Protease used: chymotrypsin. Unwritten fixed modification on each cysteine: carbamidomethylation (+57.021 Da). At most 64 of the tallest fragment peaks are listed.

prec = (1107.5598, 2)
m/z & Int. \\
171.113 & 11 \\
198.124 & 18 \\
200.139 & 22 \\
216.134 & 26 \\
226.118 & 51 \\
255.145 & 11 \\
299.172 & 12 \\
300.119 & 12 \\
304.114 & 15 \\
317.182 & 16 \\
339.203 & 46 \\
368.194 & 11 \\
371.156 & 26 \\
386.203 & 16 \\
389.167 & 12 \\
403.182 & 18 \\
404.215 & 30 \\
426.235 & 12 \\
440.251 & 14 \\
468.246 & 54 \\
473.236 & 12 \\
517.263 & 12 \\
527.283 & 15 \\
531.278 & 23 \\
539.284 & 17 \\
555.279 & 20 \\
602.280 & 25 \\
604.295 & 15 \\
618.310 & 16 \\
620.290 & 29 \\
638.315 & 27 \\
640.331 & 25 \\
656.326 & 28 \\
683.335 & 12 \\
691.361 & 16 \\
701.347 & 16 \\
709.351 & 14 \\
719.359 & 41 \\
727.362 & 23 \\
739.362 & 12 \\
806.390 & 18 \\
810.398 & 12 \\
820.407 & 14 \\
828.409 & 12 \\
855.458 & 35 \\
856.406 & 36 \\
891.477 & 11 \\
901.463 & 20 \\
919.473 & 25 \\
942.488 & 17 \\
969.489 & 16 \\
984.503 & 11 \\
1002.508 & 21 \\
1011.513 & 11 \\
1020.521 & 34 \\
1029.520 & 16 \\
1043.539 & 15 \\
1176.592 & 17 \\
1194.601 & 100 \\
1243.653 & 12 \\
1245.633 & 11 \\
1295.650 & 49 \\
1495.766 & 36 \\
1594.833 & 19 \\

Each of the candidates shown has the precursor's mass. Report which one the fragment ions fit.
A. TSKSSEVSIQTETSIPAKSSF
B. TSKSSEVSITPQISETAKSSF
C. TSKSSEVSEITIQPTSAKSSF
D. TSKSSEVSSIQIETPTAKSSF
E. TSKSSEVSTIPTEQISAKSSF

Which one? B, TSKSSEVSITPQISETAKSSF.

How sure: 98%
Peak annotations:
  468.246 y4
  539.284 y5
  640.331 y6
  856.406 y8
  969.489 y9
  1194.601 y11
  1295.650 y12
  1495.766 y14
  1594.833 y15
  317.182 b3
  404.215 b4
  620.290 b6
  719.359 b7
  806.390 b8
  919.473 b9
  1020.521 b10
  1245.633 b12
  1176.592 y11-H2O
  299.172 b3-H2O
  386.203 b4-H2O
  473.236 b5-H2O
  602.280 b6-H2O
  701.347 b7-H2O
  901.463 b9-H2O
  1002.508 b10-H2O
  691.361 a7
  891.477 a9
  198.124 int(PQ-CO)
  200.139 int(AK)
  216.134 int(SK)
  226.118 int(PQ)
  304.114 int(SSE)
  339.203 int(PQI)
  389.167 int(SETA)
  403.182 int(SSEV)
  426.235 int(PQIS)
  440.251 int(ITPQ)
  555.279 int(PQISE)
  656.326 int(PQISET)